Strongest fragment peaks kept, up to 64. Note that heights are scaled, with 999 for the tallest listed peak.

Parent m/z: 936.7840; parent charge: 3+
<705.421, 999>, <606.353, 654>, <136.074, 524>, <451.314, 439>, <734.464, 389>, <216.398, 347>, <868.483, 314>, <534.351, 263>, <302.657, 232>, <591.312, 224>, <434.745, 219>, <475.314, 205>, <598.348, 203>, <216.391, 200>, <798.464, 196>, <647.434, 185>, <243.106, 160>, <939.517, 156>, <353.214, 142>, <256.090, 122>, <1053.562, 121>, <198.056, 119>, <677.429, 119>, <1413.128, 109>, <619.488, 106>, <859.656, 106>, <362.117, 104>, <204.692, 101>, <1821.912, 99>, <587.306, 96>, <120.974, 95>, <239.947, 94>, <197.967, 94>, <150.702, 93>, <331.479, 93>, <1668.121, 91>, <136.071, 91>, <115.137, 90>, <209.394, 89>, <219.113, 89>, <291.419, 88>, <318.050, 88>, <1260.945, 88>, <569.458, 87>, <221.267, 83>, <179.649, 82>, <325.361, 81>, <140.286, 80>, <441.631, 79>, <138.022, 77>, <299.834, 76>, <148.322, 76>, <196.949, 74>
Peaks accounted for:
451.31,y1
598.35,y2
798.46,y4
475.31,b2
606.35,b3
705.42,b4
868.48,b5
939.52,b6
1053.56,b7
534.35,y2-CH4SO
647.43,y3-CH4SO
734.46,y4-CH4SO
677.43,a4
243.11,internal-NQ
136.07,imm(Y)
Top hit: (tmtpro)-GLMVYANQVAS(ph)DMM(ox)VSLM(ox)K(tmtpro), about even; alternatively (tmtpro)-GLMVYANQVAS(ph)DM(ox)MVSLM(ox)K(tmtpro), about even
The site of the modification is ambiguous.
Precursor neutral mass: 2807.330 Da

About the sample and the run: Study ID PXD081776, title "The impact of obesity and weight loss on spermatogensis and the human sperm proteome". This sample is of Homo sapiens origin. Digestion: trypsin. Data were collected with HCD fragmentation on Q Exactive.